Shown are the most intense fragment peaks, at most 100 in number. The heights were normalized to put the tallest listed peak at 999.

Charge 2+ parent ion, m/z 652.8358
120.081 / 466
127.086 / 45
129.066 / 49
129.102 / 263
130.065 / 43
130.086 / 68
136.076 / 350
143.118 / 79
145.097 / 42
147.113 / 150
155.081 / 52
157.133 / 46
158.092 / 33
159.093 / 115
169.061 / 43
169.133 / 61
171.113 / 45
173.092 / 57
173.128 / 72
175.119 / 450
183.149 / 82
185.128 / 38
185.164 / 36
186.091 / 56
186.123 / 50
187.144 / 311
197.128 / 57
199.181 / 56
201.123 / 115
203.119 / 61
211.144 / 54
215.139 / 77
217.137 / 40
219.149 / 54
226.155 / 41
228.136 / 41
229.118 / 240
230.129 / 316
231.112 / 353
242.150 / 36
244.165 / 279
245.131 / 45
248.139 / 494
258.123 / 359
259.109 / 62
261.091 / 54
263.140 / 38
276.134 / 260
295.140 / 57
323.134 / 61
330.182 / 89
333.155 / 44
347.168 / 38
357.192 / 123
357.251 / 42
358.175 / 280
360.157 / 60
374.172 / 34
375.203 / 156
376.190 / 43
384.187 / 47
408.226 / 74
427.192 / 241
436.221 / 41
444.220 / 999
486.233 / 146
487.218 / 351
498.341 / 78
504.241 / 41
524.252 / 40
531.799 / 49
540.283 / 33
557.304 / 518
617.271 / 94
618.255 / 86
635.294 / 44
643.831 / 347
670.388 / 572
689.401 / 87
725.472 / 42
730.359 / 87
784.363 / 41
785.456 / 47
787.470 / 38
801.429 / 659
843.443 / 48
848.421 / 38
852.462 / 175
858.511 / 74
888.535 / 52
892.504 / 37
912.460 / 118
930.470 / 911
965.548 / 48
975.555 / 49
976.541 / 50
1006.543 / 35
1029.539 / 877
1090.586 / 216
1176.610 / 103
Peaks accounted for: 175.119 y_1+ +R, 347.168 y_3+ +GD, 444.220 y_4+ +P, 557.304 y_5+ +L, 670.388 y_6+ +L, 801.429 y_7+ +M, 930.470 y_8+ +E, 1029.539 y_9+ +V, 1176.610 y_10+ +F, 276.134 b_2+ +QF, 375.203 b_3+ +V, 504.241 b_4+ +E, 158.092 y_1-NH3+, 427.192 y_4-NH3+, 540.283 y_5-NH3+, 912.460 y_8-H2O+, 258.123 b_2-H2O+, 259.109 b_2-NH3+, 357.192 b_3-H2O+, 358.175 b_3-NH3+, 486.233 b_4-H2O+, 487.218 b_4-NH3+, 617.271 b_5-H2O+, 618.255 b_5-NH3+, 730.359 b_6-H2O+, 843.443 b_7-H2O+, 248.139 a_2+, 643.831 prec-H2O++, 127.086 internal-PG-CO, 155.081 internal-PG, 183.149 internal-LP-CO, 201.123 internal-VE-CO, 211.144 internal-LP, 217.137 internal-ML-CO, 229.118 internal-VE, 245.131 internal-ML, 261.091 internal-EM, 360.157 internal-VEM, 374.172 internal-EML, 376.190 internal-FVE, 120.081 imm F
Proposed peptides:
  QFVEMLLPGDR 0.99
PTMs: none
Bonds covered: 9 of 10
Observed mass: 1303.657 Da
Order taken from the database: G9-D10
Further peaks fit a co-eluting peptide: EGGPLYNAFLPK (2+), giving 147.113 y_1+, 244.165 y_2+, 357.251 y_3+, 689.401 y_6+, 852.462 y_7+, 965.548 y_8+

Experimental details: Protease used: trypsin. Fragmentation by HCD; spectra measured on Q Exactive HF.